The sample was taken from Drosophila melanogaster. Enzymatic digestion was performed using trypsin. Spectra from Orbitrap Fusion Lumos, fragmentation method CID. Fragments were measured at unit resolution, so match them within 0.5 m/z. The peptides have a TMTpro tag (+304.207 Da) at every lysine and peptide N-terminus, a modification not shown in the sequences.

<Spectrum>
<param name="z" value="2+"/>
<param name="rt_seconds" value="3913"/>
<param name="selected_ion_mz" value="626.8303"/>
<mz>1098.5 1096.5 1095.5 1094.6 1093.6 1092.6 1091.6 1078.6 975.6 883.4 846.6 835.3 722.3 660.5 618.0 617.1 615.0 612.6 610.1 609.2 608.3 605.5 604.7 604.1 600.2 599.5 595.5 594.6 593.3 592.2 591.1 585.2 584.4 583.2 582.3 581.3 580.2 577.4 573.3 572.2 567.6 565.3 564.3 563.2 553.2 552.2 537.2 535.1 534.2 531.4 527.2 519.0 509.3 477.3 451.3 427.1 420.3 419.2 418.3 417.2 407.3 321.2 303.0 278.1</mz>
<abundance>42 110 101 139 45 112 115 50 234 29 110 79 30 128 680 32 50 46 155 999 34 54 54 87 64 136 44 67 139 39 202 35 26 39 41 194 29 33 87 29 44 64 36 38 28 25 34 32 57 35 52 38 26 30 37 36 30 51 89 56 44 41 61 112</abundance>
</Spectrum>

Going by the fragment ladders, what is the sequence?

The precursor has m/z 626.8303 and charge 2+, which gives a neutral mass of 1251.646 Da.

For the y series, read from the C-terminus and start from water plus a proton (19.018):
y2 278.1: +259.1 = tentatively C + R, or M + Q, order unknown
y3 407.3: +129.2 = E
y? 593.3: +186.0 = tentatively W, or A + D, or E + G, or S + V, order unknown
y? 722.3: +129.0 = E
y? 835.3: +113.0 = L/I
Last y ion to MH+: 417.4 = L/I with the terminal +304.21

The b-ion series, read from the N-terminus, with a start of 1.007 (one proton):
b2 531.4: +530.4 = tentatively E + P, or L/I + L/I, after taking off the terminal +304.21, order unknown
b3 660.5: +129.1 = E
b? 846.6: +186.1 = tentatively W, or A + D, or E + G, or S + V, order unknown
b? 975.6: +129.0 = E
b? 1078.6: +103.0 = C
Delta mass, final b ion to full peptide (MH+ minus water): 156.0 = R

Putting the steps together: LLE{186.1}ECR. This is not a full sequence. Read L as L or I.

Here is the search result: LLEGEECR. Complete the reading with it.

186.1: GE, 186.064 by calculation
Peptide mass: 1251.645 Da (calculated).

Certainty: confident, 98%
Identified fragments:
278.1 → y_2
407.3 → y_3
593.3 → y_5
722.3 → y_6
835.3 → y_7
531.4 → b_2
660.5 → b_3
846.6 → b_5
975.6 → b_6
1078.6 → b_7
418.3 → b_1 or y_7^2+
618.0 → precursor-H2O^2+